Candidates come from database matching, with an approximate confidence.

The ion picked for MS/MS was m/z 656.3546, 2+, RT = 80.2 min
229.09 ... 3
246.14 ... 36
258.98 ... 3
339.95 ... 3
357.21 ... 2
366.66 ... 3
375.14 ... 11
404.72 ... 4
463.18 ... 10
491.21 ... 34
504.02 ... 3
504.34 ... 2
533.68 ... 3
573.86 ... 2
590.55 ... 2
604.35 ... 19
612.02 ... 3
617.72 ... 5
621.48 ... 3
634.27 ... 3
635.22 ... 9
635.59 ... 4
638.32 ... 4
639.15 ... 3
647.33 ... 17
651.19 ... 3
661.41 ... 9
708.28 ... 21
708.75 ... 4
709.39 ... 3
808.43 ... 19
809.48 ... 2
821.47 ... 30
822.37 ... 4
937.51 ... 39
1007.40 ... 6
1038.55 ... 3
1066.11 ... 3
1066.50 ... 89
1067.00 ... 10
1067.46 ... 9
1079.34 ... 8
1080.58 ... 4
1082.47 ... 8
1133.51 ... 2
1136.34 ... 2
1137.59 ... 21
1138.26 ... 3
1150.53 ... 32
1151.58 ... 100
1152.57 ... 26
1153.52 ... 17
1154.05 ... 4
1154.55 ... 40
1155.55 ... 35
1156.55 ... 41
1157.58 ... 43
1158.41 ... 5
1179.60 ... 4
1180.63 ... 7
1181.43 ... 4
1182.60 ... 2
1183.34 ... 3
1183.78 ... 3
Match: [TMTpro]-WLGFEEAR, almost certain
Monoisotopic mass: 1310.6944 Da
Explained intensity: 43%
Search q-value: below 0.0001
Species: Streptomyces formicae
Precursor neutral mass: 1310.695 Da
Order taken from the database: none
Explained peaks:
1066.50  b6+
937.51  b5+
246.14  y2+
491.21  b1+
821.47  y7+
708.28  y6+
1137.59  b7+
604.35  b2+
808.43  b4+
647.33  precursor-H2O++
375.14  y3+
463.18  a1+
661.41  b3+
822.37  y7+ isotope
634.27  y5-NH3+
229.09  y2-NH3+
1038.55  a6+
809.48  b4+ isotope
504.34  y4+
357.21  y3-H2O+

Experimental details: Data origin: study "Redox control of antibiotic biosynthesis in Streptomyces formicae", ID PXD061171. Material from Streptomyces formicae was analysed. Conditions of this sample: material: whole-cell biomass; medium: SFM agar; time: 5 days growth. Digested with trypsin. Fragmentation by CID; spectra measured on Orbitrap Eclipse. The fragment scans are low resolution (about ±0.5 m/z).